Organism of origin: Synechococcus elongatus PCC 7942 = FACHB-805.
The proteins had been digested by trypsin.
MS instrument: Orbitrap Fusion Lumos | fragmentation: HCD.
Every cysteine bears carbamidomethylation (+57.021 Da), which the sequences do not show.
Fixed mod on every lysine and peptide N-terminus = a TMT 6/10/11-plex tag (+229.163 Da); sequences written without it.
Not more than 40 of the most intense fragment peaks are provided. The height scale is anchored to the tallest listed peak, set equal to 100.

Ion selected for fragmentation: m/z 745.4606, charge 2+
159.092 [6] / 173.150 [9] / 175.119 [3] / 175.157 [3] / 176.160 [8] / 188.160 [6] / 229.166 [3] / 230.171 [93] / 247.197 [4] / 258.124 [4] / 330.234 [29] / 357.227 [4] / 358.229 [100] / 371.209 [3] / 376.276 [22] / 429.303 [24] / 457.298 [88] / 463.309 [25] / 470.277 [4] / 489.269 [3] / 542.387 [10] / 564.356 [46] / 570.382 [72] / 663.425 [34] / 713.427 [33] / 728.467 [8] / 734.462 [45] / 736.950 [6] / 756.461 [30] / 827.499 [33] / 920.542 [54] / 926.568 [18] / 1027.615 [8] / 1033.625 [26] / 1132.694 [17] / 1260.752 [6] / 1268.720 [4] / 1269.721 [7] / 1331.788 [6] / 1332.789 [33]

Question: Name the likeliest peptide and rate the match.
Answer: QVIWAVTSK, probability 99%

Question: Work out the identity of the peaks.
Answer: y1 376.276, y2 463.309, y3 564.356, y4 663.425, y5 734.462, y6 920.542, y7 1033.625, y8 1132.694, b1 358.229, b2 457.298, b3 570.382, b4 756.461, b5 827.499, b6 926.568, b7 1027.615, a1 330.234, a2 429.303, a3 542.387, a4 728.467, parent-NH3^2 736.950, int(WA) 258.124, int(IWA) 371.209, int(VIWA) 470.277, W immonium 159.092, whole tag 230.171

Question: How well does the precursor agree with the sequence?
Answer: The m/z calculates to 745.4608, so the error is -0.2 ppm.

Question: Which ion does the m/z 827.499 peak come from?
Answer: m/z 827.499 is labelled b5, which refers to the first 5 residues (QVIWA), charge 1+.

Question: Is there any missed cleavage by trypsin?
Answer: None were missed.